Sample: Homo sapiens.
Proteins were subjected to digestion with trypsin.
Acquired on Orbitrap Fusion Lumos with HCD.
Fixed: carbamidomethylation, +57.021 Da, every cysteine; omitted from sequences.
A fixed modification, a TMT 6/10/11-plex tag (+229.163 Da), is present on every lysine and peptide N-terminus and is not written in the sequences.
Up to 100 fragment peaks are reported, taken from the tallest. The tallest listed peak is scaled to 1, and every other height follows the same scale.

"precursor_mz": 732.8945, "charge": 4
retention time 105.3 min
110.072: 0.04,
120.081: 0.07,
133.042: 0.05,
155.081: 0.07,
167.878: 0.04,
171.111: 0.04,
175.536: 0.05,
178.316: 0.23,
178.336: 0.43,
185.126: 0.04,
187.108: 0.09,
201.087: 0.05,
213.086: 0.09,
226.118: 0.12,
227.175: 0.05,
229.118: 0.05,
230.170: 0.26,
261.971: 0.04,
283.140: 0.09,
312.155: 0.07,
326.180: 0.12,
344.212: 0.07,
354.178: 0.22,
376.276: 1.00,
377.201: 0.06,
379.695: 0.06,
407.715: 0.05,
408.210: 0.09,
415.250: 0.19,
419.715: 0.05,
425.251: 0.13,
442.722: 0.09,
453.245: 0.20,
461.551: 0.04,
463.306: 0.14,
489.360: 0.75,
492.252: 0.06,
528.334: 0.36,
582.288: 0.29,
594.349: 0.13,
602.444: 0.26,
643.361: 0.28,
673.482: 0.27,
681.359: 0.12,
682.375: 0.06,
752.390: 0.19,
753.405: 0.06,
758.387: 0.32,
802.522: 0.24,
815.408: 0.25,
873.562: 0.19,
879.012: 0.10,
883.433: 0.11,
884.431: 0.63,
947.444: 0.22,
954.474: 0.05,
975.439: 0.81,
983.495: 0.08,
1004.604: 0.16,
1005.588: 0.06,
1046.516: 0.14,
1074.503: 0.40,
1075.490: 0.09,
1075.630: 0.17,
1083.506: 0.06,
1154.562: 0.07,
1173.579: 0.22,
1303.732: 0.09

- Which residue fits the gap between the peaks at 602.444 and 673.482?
  It works out to 71.038, which fits alanine (A) (residue mass 71.037).

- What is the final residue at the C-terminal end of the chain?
  Lysine, symbol K.

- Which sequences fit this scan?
  NAIDDGCVVPGAGAVEVAMAEALIK (very high)

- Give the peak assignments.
  y(1) 376.276, y(2) 489.360, y(3) 602.444, y(4) 673.482, y(5) 802.522, y(6) 873.562, y(7) 1004.604, y(8) 1075.630, b(1) 344.212, b(2) 415.250, b(3) 528.334, b(4) 643.361, b(5) 758.387, b(6) 815.408, b(7) 975.439, b(8) 1074.503, b(9) 1173.579, a(7) 947.444, a(8) 1046.516, internal PG 155.081, internal AV 171.111, internal AE 201.087, internal PGA 226.118, internal LI 227.175, internal ID 229.118, internal PGAG 283.140, internal PGAGA 354.178, internal PGAGAV 453.245, C(cam) immonium 133.042, tag ion 230.170

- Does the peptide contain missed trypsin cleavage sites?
  Zero.